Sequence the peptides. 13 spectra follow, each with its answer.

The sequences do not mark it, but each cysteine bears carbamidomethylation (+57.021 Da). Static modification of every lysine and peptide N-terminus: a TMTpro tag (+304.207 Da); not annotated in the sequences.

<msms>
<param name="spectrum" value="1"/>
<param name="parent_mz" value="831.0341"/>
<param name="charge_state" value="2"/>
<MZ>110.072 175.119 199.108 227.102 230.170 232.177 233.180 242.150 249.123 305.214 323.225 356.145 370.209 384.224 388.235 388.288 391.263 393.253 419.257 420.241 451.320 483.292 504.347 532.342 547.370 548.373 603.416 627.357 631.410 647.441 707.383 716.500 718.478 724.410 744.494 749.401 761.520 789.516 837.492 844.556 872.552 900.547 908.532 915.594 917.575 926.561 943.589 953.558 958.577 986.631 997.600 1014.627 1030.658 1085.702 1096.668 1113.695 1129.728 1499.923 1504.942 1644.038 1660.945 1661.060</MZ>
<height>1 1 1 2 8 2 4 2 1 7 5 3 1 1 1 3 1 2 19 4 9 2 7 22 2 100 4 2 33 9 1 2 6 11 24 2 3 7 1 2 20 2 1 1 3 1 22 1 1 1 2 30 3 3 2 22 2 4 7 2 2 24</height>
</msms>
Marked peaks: LQ internal = 242.15; tag ion = 305.21; QAAV internal = 370.21; LQAA internal = 384.22; a_1 = 391.26; b_1 = 419.26; y_1 = 451.32; a_2 = 504.35; b_2 = 532.34; y_2 = 548.37; a_3 = 603.42; b_3 = 631.41; y_3 = 647.44; a_4 = 716.50; y_4 = 718.48; b_4 = 744.49; y_5 = 789.52; a_5 = 844.56; b_5 = 872.55; y_6-NH3 = 900.55; a_6 = 915.59; y_6 = 917.58; b_6-NH3 = 926.56; b_6 = 943.59; a_7 = 986.63; b_7-NH3 = 997.60; b_7 = 1014.63; y_7 = 1030.66; a_8 = 1085.70; b_8-NH3 = 1096.67; b_8 = 1113.70; y_8 = 1129.73; p = 1661.06
Match: NIVLQAAVPK [firm]
Precursor error: +0.2 ppm
Measured neutral mass: 1660.054 Da

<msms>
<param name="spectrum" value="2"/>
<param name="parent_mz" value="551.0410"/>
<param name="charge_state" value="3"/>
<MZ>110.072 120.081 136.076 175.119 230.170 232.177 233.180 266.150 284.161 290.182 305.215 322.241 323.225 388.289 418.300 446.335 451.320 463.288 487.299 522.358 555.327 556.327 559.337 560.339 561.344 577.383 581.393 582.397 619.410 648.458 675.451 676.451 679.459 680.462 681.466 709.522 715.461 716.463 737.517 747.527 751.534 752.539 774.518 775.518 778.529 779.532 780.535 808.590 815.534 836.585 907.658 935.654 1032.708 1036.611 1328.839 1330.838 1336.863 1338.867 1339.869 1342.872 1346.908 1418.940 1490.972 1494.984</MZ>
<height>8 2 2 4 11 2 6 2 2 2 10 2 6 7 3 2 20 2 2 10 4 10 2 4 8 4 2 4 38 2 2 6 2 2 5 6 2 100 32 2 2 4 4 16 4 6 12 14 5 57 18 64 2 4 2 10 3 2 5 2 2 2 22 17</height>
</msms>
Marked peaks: PPA internal = 266.15; tag ion = 305.22; y_1 = 451.32; y_2 = 522.36; y_3 = 619.41; a_1 = 709.52; y_4 = 716.46; b_1 = 737.52; a_2 = 808.59; y_5 = 815.53; b_2 = 836.59; a_3 = 907.66; b_3 = 935.65; b_4 = 1032.71
Match: KVVPPAK [firm]
Precursor error: -0.1 ppm
Measured neutral mass: 1650.101 Da

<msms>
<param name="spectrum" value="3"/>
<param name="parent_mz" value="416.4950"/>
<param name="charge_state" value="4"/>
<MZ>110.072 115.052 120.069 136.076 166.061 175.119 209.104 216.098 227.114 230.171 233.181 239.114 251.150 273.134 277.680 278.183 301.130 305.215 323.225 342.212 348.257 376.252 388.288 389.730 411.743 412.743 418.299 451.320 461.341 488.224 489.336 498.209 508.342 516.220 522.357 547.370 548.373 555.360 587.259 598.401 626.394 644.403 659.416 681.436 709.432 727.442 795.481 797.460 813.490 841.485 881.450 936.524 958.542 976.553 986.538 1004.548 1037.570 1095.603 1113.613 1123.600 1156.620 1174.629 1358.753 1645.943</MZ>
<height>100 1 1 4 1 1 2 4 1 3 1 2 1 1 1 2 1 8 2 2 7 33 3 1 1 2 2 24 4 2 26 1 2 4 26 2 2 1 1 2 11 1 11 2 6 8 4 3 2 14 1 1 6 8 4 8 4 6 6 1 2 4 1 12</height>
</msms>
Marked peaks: imm(H) = 110.07; imm(Y) = 136.08; HA internal = 209.10; TN internal = 216.10; HT internal = 239.11; IH internal = 251.15; YH-CO internal = 273.13; YH internal = 301.13; tag ion = 305.22; a_1 = 348.26; b_1 = 376.25; y_4^2 = 411.74; y_1 = 451.32; a_2 = 461.34; b_2 = 489.34; HTNY internal = 516.22; y_2 = 522.36; a_3 = 598.40; b_3 = 626.39; y_3 = 659.42; b_4-H2O = 709.43; b_4 = 727.44; a_5 = 813.49; b_5 = 841.49; y_5 = 936.52; a_6 = 976.55; b_6-H2O = 986.54; b_6 = 1004.55; y_6 = 1037.57; b_7-H2O = 1123.60; y_7-H2O = 1156.62; y_7 = 1174.63
Match: AIHTNYHAK [firm]
Precursor error: +0.6 ppm
Measured neutral mass: 1661.951 Da

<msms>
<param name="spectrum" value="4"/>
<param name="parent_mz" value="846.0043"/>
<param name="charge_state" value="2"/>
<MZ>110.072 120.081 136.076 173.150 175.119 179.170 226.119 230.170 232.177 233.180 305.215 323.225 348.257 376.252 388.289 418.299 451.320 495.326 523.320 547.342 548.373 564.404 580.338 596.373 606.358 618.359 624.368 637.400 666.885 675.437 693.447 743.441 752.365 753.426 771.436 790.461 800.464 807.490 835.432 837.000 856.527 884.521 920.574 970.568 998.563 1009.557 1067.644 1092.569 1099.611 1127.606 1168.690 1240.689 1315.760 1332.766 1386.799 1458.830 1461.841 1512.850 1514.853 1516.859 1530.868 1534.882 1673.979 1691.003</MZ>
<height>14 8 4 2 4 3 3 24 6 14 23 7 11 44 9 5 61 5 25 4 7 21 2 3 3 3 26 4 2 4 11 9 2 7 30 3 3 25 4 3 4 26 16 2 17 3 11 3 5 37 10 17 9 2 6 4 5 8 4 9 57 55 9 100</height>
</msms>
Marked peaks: imm(F) = 120.08; tag ion = 305.22; a_1 = 348.26; b_1 = 376.25; y_1 = 451.32; a_2 = 495.33; b_2 = 523.32; y_2 = 564.40; a_3 = 596.37; b_3-H2O = 606.36; b_3 = 624.37; y_3-H2O = 675.44; y_3 = 693.45; a_4 = 743.44; b_4-H2O = 753.43; b_4 = 771.44; y_4-NH3 = 790.46; y_4 = 807.49; p-H2O^2 = 837.00; a_5 = 856.53; b_5 = 884.52; y_5 = 920.57; a_6 = 970.57; b_6 = 998.56; y_6 = 1067.64; a_7 = 1099.61; b_7 = 1127.61; y_7 = 1168.69; b_8 = 1240.69; y_8 = 1315.76; p = 1691.00
Match: AFTFLNEIK [firm]
Precursor error: -0.6 ppm
Measured neutral mass: 1689.994 Da

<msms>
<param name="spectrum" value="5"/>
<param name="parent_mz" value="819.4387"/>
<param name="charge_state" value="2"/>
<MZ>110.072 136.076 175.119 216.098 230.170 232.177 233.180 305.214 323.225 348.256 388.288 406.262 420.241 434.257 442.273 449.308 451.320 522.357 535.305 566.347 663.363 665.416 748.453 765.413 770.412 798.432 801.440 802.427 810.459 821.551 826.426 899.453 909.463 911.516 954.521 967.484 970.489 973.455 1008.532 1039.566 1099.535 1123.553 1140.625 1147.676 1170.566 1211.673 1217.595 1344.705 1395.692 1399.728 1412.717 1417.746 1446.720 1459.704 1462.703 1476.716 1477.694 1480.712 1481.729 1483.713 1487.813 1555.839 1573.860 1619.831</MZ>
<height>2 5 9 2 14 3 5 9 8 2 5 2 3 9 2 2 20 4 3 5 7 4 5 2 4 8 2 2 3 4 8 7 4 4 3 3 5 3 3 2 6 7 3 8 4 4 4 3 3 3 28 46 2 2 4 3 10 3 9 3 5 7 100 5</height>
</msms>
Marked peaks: imm(Y) = 136.08; tag ion = 305.21; a_1 = 406.26; b_1 = 434.26; y_1 = 451.32; b_2 = 535.31; y_2 = 566.35; b_3 = 663.36; y_3 = 665.42; y_4-CH4SO = 748.45; a_4 = 798.43; b_4 = 826.43; b_5-CH4SO = 909.46; y_5-CH4SO = 911.52; b_5 = 973.46; b_6-CH4SO = 1008.53; b_7-CH4SO = 1123.55; y_7-CH4SO = 1140.63
Match: ETQYM[Oxidation]VDK [good]
Precursor error: +0.1 ppm
Measured neutral mass: 1636.863 Da

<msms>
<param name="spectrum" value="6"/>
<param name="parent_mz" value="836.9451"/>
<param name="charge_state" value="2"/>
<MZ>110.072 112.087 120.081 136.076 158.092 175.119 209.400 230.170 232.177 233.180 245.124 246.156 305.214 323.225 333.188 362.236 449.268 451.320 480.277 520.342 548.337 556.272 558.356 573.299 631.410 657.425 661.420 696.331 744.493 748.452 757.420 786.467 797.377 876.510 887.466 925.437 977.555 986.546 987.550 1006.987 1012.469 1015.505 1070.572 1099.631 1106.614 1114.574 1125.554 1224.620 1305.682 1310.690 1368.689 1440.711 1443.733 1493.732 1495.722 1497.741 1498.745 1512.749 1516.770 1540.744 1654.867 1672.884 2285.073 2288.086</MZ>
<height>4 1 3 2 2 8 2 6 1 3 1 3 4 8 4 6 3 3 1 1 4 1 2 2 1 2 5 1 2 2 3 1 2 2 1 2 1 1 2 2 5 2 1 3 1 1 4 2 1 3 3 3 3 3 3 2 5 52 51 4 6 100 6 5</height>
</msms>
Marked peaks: imm(R-NH3) = 112.09; imm(F) = 120.08; y_1-NH3 = 158.09; y_1 = 175.12; y_2-NH3 = 245.12; tag ion = 305.21; y_3 = 333.19; b_1 = 362.24; b_2 = 449.27; a_3 = 520.34; b_3 = 548.34; b_4 = 661.42; y_6 = 696.33; b_5 = 748.45; y_7 = 797.38; b_6 = 876.51; y_8 = 925.44; b_7 = 977.56; y_9 = 1012.47; b_8-H2O = 1106.61; y_10 = 1125.55; y_11 = 1224.62; p = 1672.88
Match: GSVLSQTFSEASR [firm]
Precursor error: +0.2 ppm
Measured neutral mass: 1671.876 Da

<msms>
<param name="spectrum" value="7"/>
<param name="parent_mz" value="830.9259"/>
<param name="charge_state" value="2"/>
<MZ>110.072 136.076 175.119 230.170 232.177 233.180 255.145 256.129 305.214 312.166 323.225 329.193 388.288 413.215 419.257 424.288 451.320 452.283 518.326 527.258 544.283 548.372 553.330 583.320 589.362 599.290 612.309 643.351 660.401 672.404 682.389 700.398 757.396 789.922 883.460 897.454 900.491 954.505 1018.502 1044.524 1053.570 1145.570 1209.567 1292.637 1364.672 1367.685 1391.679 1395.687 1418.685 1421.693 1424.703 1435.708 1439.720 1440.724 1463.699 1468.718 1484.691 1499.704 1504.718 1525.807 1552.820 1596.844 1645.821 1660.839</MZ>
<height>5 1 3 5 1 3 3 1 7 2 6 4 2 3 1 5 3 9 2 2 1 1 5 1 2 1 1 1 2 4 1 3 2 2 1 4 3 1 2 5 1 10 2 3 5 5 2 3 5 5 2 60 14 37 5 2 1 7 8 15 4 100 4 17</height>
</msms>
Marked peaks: y_1 = 175.12; y_2-NH3 = 255.15; tag ion = 305.21; y_3-NH3 = 312.17; y_3 = 329.19; y_4-NH3 = 413.22; a_1 = 424.29; b_1 = 452.28; y_5-NH3 = 527.26; y_5 = 544.28; b_2 = 553.33; y_6 = 643.35; a_3 = 672.40; b_3-H2O = 682.39; b_3 = 700.40; y_7 = 757.40; y_9-CH4SO = 897.45; b_6-CH4SO = 954.51; b_6 = 1018.50; y_10-CH4SO = 1044.52; b_7-CH4SO = 1053.57; y_11-CH4SO = 1145.57; y_11 = 1209.57; b_11-H2O = 1468.72; p = 1660.84
Match: FTFGM[Oxidation]NVNTGPR [good]
Precursor error: +0.5 ppm
Measured neutral mass: 1659.837 Da

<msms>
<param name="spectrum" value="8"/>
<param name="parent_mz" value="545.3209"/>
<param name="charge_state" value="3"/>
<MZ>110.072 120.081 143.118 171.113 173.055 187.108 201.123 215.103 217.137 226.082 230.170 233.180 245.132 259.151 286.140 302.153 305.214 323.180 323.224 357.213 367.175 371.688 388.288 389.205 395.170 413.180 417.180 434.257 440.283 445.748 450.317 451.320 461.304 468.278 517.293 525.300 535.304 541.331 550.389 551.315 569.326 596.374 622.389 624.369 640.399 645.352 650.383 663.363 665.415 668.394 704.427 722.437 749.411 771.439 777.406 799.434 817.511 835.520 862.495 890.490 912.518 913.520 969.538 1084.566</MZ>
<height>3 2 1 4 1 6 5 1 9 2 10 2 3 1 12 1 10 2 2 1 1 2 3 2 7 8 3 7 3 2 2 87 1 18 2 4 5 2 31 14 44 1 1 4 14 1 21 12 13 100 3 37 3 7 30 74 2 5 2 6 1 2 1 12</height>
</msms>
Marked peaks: LG-CO internal = 143.12; LG internal = 171.11; GD internal = 173.06; DV-CO internal = 187.11; TV internal = 201.12; DV internal = 215.10; ML-CO internal = 217.14; ML internal = 245.13; LGD internal = 286.14; MLG internal = 302.15; tag ion = 305.21; MLGD internal = 417.18; a_1 = 440.28; y_1 = 451.32; b_1 = 468.28; a_2 = 541.33; y_2 = 550.39; b_2-H2O = 551.32; b_2 = 569.33; a_3 = 640.40; b_3-H2O = 650.38; y_3 = 665.42; b_3 = 668.39; y_4-H2O = 704.43; y_4 = 722.44; a_4 = 771.44; b_4 = 799.43; y_5-H2O = 817.51; y_5 = 835.52; b_5 = 912.52; b_6 = 969.54; b_7 = 1084.57
Match: YTVMLGDVK [firm]
Precursor error: +0.2 ppm
Measured neutral mass: 1632.941 Da

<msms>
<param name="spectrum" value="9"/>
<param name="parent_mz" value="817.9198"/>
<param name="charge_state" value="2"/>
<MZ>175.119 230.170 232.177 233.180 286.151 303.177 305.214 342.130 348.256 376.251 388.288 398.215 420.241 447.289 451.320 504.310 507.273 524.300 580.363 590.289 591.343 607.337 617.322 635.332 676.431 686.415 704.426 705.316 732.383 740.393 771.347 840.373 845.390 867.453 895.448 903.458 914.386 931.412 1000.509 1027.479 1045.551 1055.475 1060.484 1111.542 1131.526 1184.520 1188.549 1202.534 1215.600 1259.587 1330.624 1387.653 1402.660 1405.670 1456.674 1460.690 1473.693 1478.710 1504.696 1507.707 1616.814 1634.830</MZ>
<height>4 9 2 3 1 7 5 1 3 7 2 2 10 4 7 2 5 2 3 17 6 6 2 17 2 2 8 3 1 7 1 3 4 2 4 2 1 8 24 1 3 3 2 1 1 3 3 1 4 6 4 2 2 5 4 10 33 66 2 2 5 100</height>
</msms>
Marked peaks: tag ion = 305.21; b_1 = 420.24; y_1 = 451.32; b_2 = 507.27; y_2 = 580.36; a_3 = 607.34; b_3-H2O = 617.32; b_3 = 635.33; b_4 = 732.38; y_3 = 740.39; a_5 = 867.45; b_5 = 895.45; y_4 = 903.46; y_5 = 1000.51; a_6 = 1027.48; b_6 = 1055.48; y_6-NH3 = 1111.54; b_7 = 1184.52; y_7 = 1215.60; p = 1634.83
Match: DSQPYCEK [firm]
Precursor error: -1.0 ppm
Measured neutral mass: 1633.825 Da

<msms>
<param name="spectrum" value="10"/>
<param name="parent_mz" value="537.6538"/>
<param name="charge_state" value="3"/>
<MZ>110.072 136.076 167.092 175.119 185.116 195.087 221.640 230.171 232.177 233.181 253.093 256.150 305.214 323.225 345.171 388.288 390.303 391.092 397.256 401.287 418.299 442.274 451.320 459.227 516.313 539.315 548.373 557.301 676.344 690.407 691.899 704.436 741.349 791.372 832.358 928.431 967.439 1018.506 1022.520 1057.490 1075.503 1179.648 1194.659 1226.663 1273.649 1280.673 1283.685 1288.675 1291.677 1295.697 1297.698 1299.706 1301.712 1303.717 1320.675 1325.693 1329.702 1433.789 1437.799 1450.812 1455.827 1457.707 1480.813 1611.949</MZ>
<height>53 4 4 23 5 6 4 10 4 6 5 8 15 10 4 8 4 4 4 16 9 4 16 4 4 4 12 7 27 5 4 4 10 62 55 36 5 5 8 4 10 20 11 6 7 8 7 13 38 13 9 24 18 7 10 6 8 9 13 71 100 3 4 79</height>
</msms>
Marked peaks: tag ion = 305.21; a_1 = 390.30; b_1 = 418.30; y_1 = 451.32; a_3 = 548.37; b_4 = 690.41; y_3-NH3 = 704.44
Match: LGTNEANRK [good]
Precursor error: -0.1 ppm
Measured neutral mass: 1609.940 Da

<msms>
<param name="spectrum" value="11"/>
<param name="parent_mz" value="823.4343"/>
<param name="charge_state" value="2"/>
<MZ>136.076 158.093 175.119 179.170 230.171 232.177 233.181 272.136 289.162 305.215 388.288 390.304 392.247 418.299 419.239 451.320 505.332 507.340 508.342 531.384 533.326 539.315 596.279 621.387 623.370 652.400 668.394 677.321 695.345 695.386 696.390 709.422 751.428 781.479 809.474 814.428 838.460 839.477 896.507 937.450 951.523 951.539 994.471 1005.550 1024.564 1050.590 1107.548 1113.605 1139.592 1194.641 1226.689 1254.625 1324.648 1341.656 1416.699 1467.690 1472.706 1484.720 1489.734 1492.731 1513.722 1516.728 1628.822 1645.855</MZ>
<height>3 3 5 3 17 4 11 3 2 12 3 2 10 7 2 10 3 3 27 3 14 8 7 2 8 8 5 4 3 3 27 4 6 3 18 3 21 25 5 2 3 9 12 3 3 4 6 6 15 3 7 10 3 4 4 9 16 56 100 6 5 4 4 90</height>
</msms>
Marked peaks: imm(Y) = 136.08; y_1-NH3 = 158.09; y_1 = 175.12; y_3-NH3 = 272.14; y_3 = 289.16; tag ion = 305.22; b_1 = 392.25; b_2 = 539.32; y_6 = 596.28; b_3 = 652.40; y_7 = 695.35; b_4 = 709.42; p-H2O^2 = 814.43; y_9 = 937.45; b_6 = 951.52; y_10 = 994.47; b_7 = 1050.59; y_11 = 1107.55; b_9 = 1194.64; y_12 = 1254.63; p = 1645.86
Match: SFLGNQVGSYGGR [good]
Precursor error: -0.2 ppm
Measured neutral mass: 1644.854 Da

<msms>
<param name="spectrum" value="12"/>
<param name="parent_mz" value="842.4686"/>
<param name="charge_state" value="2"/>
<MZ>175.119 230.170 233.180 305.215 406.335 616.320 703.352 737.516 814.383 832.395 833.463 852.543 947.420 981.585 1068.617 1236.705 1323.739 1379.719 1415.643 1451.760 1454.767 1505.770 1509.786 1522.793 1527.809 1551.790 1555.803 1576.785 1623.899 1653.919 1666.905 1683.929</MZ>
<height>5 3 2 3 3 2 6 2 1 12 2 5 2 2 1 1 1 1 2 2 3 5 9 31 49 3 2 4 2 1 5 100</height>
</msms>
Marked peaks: y_1 = 175.12; tag ion = 305.22; y_5 = 616.32; y_6 = 703.35; b_1 = 737.52; y_7-H2O = 814.38; y_7 = 832.40; p-H2O^2 = 833.46; b_2 = 852.54; y_8 = 947.42; b_3 = 981.59; b_4 = 1068.62; b_6 = 1236.71; b_7 = 1323.74; p = 1683.93
Match: KDESPASWR [firm]
Precursor error: -0.6 ppm
Measured neutral mass: 1682.923 Da

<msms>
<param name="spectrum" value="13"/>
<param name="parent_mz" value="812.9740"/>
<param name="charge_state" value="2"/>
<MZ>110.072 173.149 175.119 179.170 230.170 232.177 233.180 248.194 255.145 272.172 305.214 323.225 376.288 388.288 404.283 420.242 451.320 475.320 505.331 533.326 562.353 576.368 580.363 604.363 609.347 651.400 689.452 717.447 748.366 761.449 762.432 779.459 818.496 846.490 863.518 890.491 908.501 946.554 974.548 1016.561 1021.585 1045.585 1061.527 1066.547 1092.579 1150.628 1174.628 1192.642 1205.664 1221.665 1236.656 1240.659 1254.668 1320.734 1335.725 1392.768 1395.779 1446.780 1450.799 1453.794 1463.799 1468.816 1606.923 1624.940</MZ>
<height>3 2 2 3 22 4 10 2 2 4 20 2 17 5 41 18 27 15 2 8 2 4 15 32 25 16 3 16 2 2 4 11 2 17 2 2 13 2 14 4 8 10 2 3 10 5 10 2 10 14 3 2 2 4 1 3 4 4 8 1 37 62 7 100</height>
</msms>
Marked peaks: tag ion = 305.21; a_1 = 376.29; b_1 = 404.28; y_1 = 451.32; b_2 = 475.32; y_2-H2O = 562.35; a_3 = 576.37; y_2 = 580.36; b_3 = 604.36; y_3 = 651.40; a_4 = 689.45; b_4 = 717.45; y_4-H2O = 761.45; y_4-NH3 = 762.43; y_4 = 779.46; a_5 = 818.50; b_5 = 846.49; y_5-H2O = 890.49; y_5 = 908.50; a_6 = 946.55; b_6 = 974.55; y_6 = 1021.59; b_7 = 1045.59; y_7 = 1150.63; b_8 = 1174.63; y_8 = 1221.67; p = 1624.94
Match: VAEIEQAEK [firm]
Precursor error: +0.3 ppm
Measured neutral mass: 1623.933 Da

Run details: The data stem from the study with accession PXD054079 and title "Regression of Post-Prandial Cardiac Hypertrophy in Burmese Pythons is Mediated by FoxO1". The sample comes from Python bivittatus. The enzyme used for digestion was trypsin. Spectra were acquired on Q Exactive HF-X. Fragments with a clear isotope pattern were recalculated as singly charged ions.